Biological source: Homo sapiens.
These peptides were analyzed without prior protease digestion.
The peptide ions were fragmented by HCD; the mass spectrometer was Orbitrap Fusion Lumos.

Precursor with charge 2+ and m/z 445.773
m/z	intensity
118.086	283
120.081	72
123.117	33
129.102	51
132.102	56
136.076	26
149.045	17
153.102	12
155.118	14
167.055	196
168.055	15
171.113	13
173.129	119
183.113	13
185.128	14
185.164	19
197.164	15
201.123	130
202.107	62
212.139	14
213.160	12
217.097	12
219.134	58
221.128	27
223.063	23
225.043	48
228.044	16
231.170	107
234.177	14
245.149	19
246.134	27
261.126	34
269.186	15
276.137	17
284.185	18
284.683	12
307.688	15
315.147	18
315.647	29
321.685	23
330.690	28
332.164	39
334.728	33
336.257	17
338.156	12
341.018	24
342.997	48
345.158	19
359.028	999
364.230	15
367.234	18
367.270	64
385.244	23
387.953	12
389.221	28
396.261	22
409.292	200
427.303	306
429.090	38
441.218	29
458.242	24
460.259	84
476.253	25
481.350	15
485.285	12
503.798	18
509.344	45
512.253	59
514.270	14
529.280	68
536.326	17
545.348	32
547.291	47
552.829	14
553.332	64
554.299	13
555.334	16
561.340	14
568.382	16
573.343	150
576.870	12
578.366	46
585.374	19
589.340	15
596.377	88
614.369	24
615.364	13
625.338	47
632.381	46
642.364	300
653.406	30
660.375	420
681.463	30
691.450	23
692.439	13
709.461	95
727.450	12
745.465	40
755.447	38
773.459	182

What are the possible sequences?
KM(ox)LAISLV, firm, 99%

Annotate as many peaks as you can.
118.086 y1
212.139 b2-CH4SO
213.160 y2-H2O
231.170 y2
276.137 b2
321.685 b6-H2O++
330.690 b6++
332.164 int(M(ox)LA)
385.244 int(LAIS)
389.221 b3
396.261 b4-CH4SO
460.259 b4
509.344 b5-CH4SO
545.348 a5
555.334 b5-H2O
573.343 b5
596.377 b6-CH4SO
632.381 a6
642.364 b6-H2O
660.375 b6
709.461 b7-CH4SO
745.465 a7
755.447 b7-H2O
773.459 b7

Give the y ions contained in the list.
y1 and y2.

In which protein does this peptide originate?
G2/M phase-specific E3 ubiquitin-protein ligase (G2E3, Q7L622), residues 451 to 458.

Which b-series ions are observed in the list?
b2, b3, b4, b5, b6 and b7.